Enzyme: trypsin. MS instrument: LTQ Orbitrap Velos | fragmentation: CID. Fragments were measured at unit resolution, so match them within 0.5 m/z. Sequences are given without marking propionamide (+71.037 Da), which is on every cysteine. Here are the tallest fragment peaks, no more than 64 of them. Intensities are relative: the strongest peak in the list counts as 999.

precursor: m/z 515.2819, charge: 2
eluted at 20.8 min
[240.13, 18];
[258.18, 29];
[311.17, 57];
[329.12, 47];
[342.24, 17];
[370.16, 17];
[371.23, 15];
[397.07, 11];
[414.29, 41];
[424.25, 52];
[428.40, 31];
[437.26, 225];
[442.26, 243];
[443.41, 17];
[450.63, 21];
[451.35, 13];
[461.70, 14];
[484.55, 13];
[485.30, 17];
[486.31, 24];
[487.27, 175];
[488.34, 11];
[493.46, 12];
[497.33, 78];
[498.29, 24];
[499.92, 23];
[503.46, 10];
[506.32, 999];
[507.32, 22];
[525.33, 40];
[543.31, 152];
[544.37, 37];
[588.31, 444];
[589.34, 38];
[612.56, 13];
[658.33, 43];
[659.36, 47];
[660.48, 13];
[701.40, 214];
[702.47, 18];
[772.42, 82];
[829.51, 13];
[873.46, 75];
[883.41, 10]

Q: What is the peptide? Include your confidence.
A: GVTALTPNEK
P(correct): 0.99

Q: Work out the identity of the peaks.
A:
precursor-H2O 2+	506.32
y5	588.31
b5	442.26
y8 2+	437.26
y6	701.40
y4	487.27
b6	543.31
y7	772.42
y8	873.46
b4-H2O	311.17
b5-H2O	424.25
b4	329.12
a5	414.29
b6-H2O	525.33
y5 iso1	589.34
b6 iso1	544.37
y6 iso1	702.47
b5 iso1	443.41
y4 iso1	488.34
b9	883.41

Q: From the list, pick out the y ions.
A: y4, y5, y6, y7 and y8.

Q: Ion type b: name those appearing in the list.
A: b4, b5, b6 and b9.

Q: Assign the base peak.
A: Peak at m/z 506.32, assigned precursor-H2O 2+: the whole peptide after loss of water.

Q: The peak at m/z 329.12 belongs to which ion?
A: m/z 329.12 is labelled b4, which refers to the first 4 residues (GVTA), charge 1+.